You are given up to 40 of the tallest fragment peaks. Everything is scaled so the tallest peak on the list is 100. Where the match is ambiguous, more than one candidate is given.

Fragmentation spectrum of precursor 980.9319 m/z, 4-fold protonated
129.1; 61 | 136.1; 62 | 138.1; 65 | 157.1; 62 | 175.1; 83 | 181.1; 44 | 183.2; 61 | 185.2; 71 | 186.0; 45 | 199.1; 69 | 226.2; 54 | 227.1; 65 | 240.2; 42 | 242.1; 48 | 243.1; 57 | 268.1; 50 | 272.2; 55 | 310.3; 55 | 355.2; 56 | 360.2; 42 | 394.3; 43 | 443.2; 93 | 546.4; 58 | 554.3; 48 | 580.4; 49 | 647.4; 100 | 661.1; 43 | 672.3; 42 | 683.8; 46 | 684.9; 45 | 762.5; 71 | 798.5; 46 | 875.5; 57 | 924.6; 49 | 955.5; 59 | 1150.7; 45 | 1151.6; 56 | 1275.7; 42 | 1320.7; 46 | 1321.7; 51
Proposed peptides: none found

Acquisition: This sample is of Mus musculus origin. Analysis was carried out on Orbitrap Fusion Lumos. Fragments were measured at unit resolution, so match them within 0.5 m/z.